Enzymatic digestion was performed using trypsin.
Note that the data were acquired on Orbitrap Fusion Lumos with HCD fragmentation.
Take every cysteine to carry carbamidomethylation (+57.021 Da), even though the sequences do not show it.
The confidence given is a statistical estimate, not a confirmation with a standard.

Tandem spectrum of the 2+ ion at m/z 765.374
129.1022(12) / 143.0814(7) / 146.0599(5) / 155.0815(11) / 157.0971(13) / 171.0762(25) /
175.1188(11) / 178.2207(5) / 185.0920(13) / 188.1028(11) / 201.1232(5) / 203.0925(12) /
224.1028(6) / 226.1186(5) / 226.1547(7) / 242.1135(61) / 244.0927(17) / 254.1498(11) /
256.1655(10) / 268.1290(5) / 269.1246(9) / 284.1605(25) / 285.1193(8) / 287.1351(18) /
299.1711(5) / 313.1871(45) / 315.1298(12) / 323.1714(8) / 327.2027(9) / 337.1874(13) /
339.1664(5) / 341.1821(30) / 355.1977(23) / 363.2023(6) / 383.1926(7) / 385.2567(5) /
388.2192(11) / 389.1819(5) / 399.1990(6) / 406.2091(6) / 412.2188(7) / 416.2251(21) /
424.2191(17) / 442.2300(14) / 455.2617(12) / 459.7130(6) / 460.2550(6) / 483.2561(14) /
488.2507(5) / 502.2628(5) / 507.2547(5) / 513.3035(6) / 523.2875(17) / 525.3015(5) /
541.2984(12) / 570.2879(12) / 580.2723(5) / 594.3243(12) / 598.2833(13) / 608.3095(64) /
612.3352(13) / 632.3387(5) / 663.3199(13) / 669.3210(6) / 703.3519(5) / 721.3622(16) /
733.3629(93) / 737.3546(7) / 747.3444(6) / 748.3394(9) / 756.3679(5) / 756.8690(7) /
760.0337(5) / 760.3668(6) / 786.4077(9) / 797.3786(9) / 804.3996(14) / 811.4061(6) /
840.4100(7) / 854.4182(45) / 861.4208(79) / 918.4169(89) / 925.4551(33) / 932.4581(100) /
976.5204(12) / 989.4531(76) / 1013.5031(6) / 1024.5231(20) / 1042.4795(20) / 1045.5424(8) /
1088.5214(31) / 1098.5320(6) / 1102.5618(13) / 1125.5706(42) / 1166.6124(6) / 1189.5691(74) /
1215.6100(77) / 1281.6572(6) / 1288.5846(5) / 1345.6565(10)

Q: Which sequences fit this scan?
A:
* SPGVTVAPEM[Oxidation]CPIR: fairly confident
* SPGVTVAP[Oxidation]EMCPIR: doubtful

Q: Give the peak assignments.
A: {"175.1188": "y1", "385.2567": "y3", "918.4169": "y7", "459.7130": "y7(2+)", "989.4531": "y8", "1088.5214": "y9", "1189.5691": "y10", "1345.6565": "y12", "185.0920": "b2", "242.1135": "b3", "341.1821": "b4", "442.2300": "b5", "541.2984": "b6", "612.3352": "b7", "854.4182": "y7-CH4SO", "925.4551": "y8-CH4SO", "1024.5231": "y9-CH4SO", "1125.5706": "y10-CH4SO", "1281.6572": "y12-CH4SO", "224.1028": "b3-H2O", "323.1714": "b4-H2O", "424.2191": "b5-H2O", "523.2875": "b6-H2O", "594.3243": "b7-H2O", "157.0971": "a2", "313.1871": "a4", "513.3035": "a6", "756.3679": "parent-H2O(2+)", "756.8690": "parent-NH3(2+)", "254.1498": "int PGV", "355.1977": "int PGVT", "525.3015": "int PGVTVA"}